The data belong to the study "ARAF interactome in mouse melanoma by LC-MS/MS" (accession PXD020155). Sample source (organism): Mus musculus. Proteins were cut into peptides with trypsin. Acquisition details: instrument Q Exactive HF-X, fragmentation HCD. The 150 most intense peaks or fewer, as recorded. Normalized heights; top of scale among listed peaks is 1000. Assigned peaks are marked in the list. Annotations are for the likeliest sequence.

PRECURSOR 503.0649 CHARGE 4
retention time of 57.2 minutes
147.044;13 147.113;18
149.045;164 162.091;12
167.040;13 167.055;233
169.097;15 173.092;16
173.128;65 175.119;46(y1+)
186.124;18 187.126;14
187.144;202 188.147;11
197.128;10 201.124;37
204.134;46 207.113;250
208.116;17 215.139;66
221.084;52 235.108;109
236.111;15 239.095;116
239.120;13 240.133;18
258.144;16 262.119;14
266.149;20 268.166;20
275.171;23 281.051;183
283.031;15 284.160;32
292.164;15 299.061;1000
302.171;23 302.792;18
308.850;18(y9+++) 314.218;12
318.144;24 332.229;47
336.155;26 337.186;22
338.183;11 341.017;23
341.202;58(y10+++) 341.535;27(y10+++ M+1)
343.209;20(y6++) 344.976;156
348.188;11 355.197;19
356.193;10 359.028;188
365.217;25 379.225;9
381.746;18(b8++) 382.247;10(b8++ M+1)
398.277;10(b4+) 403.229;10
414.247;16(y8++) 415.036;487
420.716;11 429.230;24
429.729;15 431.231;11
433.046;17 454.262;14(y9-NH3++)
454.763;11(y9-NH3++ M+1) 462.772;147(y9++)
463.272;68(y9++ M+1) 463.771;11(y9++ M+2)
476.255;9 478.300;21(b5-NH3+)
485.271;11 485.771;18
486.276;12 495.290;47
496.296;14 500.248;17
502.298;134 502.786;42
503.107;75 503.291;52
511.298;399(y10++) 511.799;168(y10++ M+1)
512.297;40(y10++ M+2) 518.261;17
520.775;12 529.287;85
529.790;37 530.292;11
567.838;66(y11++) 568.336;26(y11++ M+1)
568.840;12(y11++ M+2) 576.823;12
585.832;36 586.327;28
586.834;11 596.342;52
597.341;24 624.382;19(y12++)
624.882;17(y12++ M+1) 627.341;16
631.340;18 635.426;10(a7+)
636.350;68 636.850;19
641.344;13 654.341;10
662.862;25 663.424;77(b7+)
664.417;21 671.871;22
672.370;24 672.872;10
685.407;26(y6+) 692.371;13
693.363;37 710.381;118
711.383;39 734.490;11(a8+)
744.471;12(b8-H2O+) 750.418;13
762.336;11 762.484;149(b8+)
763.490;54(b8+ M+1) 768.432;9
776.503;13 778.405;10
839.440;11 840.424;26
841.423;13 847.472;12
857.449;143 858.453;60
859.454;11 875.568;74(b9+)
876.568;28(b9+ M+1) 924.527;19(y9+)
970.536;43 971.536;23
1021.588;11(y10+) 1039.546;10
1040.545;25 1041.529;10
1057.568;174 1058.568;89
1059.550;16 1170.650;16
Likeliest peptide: LGKVPPAVIIPPAAPLSGRR
Chance of being right: 90%
Other contenders: none
Modifications: none
Elemental formula: C93H161N27O22
Precursor mass error: -0.2 ppm
Share of listed intensity explained: 22%
Bonds covered: 9 of 19
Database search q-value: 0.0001
Neutral mass: 2008.230 Da
Order taken from the database: L1-V4, P5-A7, P15-R19
Probable co-eluting peptide: YATLSLFNTYKGK (3+, m/z 502.60): y1+ 147.113, y2+ 204.134, b2+ 235.108, y3+ 332.229, b3+ 336.155, y4+ 495.290, y5+ 596.342, y6+ 710.381, y7+ 857.449, y8+ 970.536, y9+ 1057.568, y10+ 1170.650